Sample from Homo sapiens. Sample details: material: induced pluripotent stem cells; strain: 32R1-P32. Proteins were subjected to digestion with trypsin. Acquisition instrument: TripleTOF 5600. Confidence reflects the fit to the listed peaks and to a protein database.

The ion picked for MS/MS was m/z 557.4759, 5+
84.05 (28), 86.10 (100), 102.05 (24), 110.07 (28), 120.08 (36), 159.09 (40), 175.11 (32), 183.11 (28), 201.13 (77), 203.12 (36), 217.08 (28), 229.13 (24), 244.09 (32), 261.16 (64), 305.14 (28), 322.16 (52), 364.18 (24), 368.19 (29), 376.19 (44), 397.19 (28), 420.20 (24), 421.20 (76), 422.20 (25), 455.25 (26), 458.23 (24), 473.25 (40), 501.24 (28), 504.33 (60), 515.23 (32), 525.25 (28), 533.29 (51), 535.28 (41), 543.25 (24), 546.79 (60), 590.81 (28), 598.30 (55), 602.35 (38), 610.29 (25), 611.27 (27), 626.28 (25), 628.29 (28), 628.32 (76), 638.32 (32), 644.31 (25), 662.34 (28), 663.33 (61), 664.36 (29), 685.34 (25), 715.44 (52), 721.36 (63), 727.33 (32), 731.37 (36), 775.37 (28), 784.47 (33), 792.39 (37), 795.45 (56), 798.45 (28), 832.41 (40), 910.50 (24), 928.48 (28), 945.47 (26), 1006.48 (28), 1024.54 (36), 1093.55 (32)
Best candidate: TTPTGWTLDQC(+57.02)IQTGVDNPGHPFIK 90%
Calculated mass: 2782.3385 Da
Mass error: +1.7 ppm
Cleavages seen: 6 of 24
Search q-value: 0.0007
Source protein: Creatine kinase U-type, mitochondrial (CKMT1A, P12532)
Order taken from the database: T1-G5, T7-T14, G15-V16, P19-K25
Explained peaks:
* 86.10 = imm. L/I
* 120.08 = imm. F
* 159.09 = imm. W
* 455.25 = y8^2
* 458.23 = b5
* 590.81 = y11^2
* 626.28 = b6-H2O
* 644.31 = b6
* 727.33 = b7-H2O
* 795.45 = y7
* 1024.54 = y9